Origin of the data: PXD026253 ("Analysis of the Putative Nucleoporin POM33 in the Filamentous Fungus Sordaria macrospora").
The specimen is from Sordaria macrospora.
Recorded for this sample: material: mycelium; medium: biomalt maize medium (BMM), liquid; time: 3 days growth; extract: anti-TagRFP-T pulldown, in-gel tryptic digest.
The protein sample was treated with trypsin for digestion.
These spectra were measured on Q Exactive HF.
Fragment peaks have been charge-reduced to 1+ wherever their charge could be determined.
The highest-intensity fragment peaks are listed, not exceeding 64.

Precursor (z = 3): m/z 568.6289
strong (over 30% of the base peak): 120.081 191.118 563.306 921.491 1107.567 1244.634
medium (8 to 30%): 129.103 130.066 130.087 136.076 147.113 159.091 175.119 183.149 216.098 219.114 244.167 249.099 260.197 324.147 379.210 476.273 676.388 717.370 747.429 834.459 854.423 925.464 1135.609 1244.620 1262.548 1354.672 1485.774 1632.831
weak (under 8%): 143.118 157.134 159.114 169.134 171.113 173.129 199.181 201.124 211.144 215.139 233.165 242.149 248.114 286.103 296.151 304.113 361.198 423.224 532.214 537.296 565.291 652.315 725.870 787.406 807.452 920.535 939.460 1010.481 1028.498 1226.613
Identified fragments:
147.113 → y_1 +K
260.197 → y_2 +L
476.273 → y_4 +SE
563.306 → y_5 +S
676.388 → y_6 +L
747.429 → y_7 +A
834.459 → y_8 +S
921.491 → y_9 +S
1107.567 → y_10 +W
1244.634 → y_11 +H
1485.774 → y_13 +LQ
1632.831 → y_14 +F
219.114 → b_2 +AF
1028.498 → b_9
129.103 → y_1-H2O
130.087 → y_1-NH3
1226.613 → y_11-H2O
1354.672 → y_12-H2O
1010.481 → b_9-H2O
191.118 → a_2
173.129 → LS-CO internal
201.124 → LS internal
242.149 → LQ internal
286.103 → SSE-H2O internal
296.151 → HW-CO internal
304.113 → SSE internal
324.147 → HW internal
379.210 → LQH internal
565.291 → LQHW internal
120.081 → imm F
159.091 → imm W
Putative IDs: {"AFLQHWSSALSSELK": "confident"}
Mods: none
Formula: C78H118N20O23
Monoisotopic mass: 1702.8679 Da
Precursor error: -1.8 ppm
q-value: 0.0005
Protein: Very-long-chain 3-oxoacyl-CoA reductase (SMACR_01146, A0A8S8ZU05)
Residues: 221-235
Protein's organism: Sordaria macrospora
Neutral mass: 1702.865 Da
Order not fixed by the main ion series: L3-Q4, S12-E13